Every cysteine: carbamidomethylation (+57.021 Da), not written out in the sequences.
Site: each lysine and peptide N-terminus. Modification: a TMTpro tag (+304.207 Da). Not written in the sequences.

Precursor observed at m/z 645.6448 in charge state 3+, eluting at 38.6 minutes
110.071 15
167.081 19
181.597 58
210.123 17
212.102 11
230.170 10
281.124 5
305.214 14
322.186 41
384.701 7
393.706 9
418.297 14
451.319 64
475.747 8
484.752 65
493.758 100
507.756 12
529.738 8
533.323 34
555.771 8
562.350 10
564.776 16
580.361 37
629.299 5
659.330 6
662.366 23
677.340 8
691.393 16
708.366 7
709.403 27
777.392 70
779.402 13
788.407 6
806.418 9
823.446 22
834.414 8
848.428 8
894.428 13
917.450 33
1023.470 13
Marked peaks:
212.10  int(PN)
305.21  intact tag
418.30  b1
451.32  y1
533.32  b2
562.35  y2-H2O
580.36  y2
662.37  b3
691.39  y3-H2O
709.40  y3
777.39  b4
806.42  y4-NH3
823.45  y4
848.43  b5
917.45  b6-H3PO4
Matches:
* LDEDAS(ph)PNEEK (firm)
Mods: phosphorylation on S6
Molecular formula: C66[13C]14H130N15[15N]4O33P
Theoretical neutral mass: 1933.9167 Da
Precursor error: -2.1 ppm
Bonds covered: 9 of 10
Species: Mus musculus
Residues whose order the peaks leave open: S6-P7

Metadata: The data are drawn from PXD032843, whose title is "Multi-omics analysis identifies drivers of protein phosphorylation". Derived from Mus musculus. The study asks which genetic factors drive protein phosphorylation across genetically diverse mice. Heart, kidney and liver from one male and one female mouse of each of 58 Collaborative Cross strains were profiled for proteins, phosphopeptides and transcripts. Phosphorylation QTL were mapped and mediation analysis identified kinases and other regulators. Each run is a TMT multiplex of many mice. Conditions of this sample: strain: Collaborative Cross strains (mixed in multiplex); material: heart; treatment: fasted 6 hours; extract: Fe-NTA phosphopeptide enrichment; multiplexed samples: male and female mice of 58 Collaborative Cross strains plus pooled reference. Cleavage enzyme: trypsin. The experiment used HCD for fragmentation.